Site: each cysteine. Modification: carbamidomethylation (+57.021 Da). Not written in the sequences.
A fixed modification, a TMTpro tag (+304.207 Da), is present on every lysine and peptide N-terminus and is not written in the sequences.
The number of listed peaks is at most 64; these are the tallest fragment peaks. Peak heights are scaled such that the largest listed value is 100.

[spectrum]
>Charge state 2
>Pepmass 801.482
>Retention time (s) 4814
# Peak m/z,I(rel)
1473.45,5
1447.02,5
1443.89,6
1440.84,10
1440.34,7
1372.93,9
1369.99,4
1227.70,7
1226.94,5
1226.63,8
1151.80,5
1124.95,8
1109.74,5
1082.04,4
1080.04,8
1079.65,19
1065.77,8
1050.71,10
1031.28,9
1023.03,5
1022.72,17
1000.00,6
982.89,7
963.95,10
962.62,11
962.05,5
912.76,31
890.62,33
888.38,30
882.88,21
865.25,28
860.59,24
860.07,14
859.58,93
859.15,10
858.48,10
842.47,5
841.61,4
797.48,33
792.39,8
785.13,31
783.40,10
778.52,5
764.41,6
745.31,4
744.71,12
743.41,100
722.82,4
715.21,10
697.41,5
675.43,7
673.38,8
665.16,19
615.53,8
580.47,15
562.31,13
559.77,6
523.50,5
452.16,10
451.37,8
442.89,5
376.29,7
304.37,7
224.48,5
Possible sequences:
#1 AFGYPPLTK (99%)
PTMs: only the fixed ones
Bonds covered: 6 of 8
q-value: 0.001
Measured neutral mass: 1600.949 Da
Matched peaks:
376.29 b1
451.37 y1
523.50 b2
562.31 b3-H2O
580.47 b3
743.41 b4
792.39 prec-H2O^2
841.61 y5-H2O
842.47 y5-NH3
859.58 y5
1022.72 y6
1050.71 b7
1079.65 y7
1151.80 b8
1226.63 y8

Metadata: Species: Macaca mulatta. Sample conditions: run type: fraction series; material: seminal fluid; mixed conditions: pre-THC, moderate THC, heavy THC and post-discontinuation samples plus pooled reference. Proteins were proteolysed with trypsin. The spectra were recorded on Orbitrap Fusion. Low-resolution MS/MS; allow 0.5 m/z on fragment masses.